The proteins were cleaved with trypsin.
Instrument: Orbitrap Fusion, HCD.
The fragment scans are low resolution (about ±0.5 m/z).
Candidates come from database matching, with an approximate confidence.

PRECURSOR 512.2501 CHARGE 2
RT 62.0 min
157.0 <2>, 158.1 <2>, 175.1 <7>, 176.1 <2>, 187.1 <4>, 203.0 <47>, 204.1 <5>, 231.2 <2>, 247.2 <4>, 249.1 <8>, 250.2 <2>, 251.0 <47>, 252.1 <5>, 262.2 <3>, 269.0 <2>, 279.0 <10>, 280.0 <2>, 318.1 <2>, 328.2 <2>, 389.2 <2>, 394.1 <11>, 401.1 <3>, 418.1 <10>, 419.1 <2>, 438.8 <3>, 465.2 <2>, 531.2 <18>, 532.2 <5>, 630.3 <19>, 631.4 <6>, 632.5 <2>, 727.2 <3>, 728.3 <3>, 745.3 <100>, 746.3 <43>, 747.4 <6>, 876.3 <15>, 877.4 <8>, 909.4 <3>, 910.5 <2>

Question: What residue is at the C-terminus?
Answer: Arginine (R).

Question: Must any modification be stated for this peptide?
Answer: No reportable modification.

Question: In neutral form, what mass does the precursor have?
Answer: In daltons, 1022.486, from (m/z − 1.00728) × 2.

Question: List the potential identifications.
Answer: FMDVLNER (confidence 99%)

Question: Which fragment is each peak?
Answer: 157.0 = y1-18 | 158.1 = y1-17 | 175.1 = y1 | 251.0 = a2 | 279.0 = b2 | 394.1 = b3 | 401.1 = y3-17 | 418.1 = y3 | 419.1 = y3 M+1 | 438.8 = y7^2 | 465.2 = a4 | 531.2 = y4 | 532.2 = y4 M+1 | 630.3 = y5 | 631.4 = y5 M+1 | 727.2 = y6-18 | 745.3 = y6 | 746.3 = y6 M+1 | 876.3 = y7 | 877.4 = y7 M+1